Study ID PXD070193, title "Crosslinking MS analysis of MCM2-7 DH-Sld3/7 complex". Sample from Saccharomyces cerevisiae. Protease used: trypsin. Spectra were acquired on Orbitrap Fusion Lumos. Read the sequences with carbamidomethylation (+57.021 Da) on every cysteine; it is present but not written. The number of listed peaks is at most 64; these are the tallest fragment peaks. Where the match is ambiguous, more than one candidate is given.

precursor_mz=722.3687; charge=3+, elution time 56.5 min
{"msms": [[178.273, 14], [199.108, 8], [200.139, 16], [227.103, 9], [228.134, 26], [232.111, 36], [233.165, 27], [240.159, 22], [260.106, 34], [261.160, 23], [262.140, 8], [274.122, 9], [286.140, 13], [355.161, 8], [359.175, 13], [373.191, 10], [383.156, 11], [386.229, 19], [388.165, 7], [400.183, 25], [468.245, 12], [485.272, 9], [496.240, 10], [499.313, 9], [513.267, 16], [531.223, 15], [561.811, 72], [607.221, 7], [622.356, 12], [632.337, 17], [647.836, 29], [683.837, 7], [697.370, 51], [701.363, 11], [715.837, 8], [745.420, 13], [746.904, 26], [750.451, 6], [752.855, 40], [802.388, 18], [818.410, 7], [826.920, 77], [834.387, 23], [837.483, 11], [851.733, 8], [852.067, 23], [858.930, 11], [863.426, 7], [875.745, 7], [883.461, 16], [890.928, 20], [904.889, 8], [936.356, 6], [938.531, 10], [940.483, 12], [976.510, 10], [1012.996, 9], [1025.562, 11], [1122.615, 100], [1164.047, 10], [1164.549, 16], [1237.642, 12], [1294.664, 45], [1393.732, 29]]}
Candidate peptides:
* GDINICVVGDPSTSKSQFLK, confident, 99%
Modifications: only the fixed ones
Chemical formula: C93H153N25O32S
Calculated mass: 2164.0834 Da
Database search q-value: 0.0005
Stretches of unproven order: G1-I3, S16-K20
Ions assigned: 200.139 = IN-CO internal, 228.134 = IN internal, 232.111 = CV-CO internal, 233.165 = FL-CO internal, 260.106 = CV internal, 261.160 = FL internal, 274.122 = IC internal, 286.140 = b3, 359.175 = CVV internal, 373.191 = ICV internal, 383.156 = b4-NH3, 388.165 = NIC internal, 400.183 = b4, 485.272 = a5, 496.240 = b5-NH3, 513.267 = b5, 561.811 = y10++, 622.356 = y5, 647.836 = y12++, 697.370 = y13++, 746.904 = y14++, 750.451 = y6, 818.410 = y15-NH3++, 826.920 = y15++, 837.483 = y7, 883.461 = y16++, 938.531 = y8, 940.483 = y17++, 1025.562 = y9, 1122.615 = y10, 1237.642 = y11, 1294.664 = y12, 1393.732 = y13